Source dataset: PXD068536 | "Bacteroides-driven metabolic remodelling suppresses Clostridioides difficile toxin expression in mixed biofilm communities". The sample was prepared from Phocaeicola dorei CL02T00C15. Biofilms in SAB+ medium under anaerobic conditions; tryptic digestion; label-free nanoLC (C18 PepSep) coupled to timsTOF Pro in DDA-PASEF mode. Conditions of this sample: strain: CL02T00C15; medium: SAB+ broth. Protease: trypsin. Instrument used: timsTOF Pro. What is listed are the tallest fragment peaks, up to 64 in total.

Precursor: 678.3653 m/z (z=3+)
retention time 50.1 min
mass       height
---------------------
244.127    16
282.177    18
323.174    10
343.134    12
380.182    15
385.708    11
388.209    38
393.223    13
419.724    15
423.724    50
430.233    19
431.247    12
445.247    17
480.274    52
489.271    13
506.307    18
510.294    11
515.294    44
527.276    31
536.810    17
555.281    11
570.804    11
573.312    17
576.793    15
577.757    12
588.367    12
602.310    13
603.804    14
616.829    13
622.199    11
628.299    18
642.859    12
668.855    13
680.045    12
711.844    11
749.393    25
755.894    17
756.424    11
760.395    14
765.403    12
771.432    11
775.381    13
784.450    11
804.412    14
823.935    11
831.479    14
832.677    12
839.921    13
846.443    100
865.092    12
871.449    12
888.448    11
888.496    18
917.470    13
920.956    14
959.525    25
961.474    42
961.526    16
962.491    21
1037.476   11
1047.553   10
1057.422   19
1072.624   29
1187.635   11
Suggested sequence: RTGVTYPLALDPGADIFAR - 99%
Modifications: none | Elemental formula: C92H145N25O27 | Monoisotopic mass: 2032.0742 Da | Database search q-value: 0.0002 | Order not fixed by the main ion series: R1-T5, Y6-P7, G13-D15, F17-R19
Annotated peaks: 846.443 = y8; 480.274 = b9++; 423.724 = y8++; 515.294 = b5; 961.474 = y9; 388.209 = b7++; 1072.624 = b10; 749.393 = y7; 959.525 = b9; 506.307 = y4; 888.496 = b8; 755.894 = b15-NH3++; 445.247 = int(YPLA); 536.810 = b10++; 573.312 = y11++; 393.223 = y3; 642.859 = b12++; 1187.635 = b11; 510.294 = int(PLALD)